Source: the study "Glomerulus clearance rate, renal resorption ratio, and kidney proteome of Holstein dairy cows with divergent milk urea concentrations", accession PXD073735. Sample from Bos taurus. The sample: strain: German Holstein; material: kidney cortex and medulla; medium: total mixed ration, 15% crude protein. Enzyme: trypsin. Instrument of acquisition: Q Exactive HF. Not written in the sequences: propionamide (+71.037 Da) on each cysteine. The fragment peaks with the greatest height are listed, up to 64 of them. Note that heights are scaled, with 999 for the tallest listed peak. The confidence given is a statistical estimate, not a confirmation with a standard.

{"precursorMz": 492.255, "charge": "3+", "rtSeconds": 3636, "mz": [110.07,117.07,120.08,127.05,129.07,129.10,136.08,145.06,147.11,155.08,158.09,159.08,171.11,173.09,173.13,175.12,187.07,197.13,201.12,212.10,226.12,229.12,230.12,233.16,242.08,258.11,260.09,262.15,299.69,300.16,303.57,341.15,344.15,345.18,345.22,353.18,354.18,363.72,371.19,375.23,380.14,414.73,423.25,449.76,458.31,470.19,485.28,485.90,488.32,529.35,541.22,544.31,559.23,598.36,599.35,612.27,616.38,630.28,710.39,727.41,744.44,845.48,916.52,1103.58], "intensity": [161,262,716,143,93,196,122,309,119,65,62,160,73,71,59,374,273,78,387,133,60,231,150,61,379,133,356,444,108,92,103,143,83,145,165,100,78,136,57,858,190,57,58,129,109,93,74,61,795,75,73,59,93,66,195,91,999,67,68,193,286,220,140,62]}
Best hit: GSDLDAATQQLLSR, very strong
Intensity explained: 74%
Backbone bonds with an ion: 10 of 13
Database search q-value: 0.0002
Protein's organism: Bos taurus
Specificity: one end was not made by the enzyme
Interpreted peaks:
mz,ion
117.07,a2
127.05,b2-H2O
145.06,b2
155.08,internal AT-H2O
158.09,y1-NH3
159.08,internal DA-CO
173.09,internal AT
173.13,internal LS-CO
175.12,y1
187.07,internal DA
201.12,internal LS
212.10,internal TQ-H2O
229.12,internal DL
230.12,internal TQ
242.08,b3-H2O
258.11,internal DAA
260.09,b3
262.15,y2
299.69,y5-H2O++
300.16,internal LDA
344.15,internal DLD
363.72,y6-H2O++
375.23,y3
414.73,y7-NH3++
423.25,y7++
449.76,y8-H2O++
470.19,b5-H2O
485.28,y9-H2O++
488.32,y4
541.22,b6-H2O
559.23,b6
598.36,y5-H2O
599.35,y5-NH3
612.27,b7-H2O
616.38,y5
630.28,b7
727.41,y6-NH3
744.44,y6
845.48,y7
916.52,y8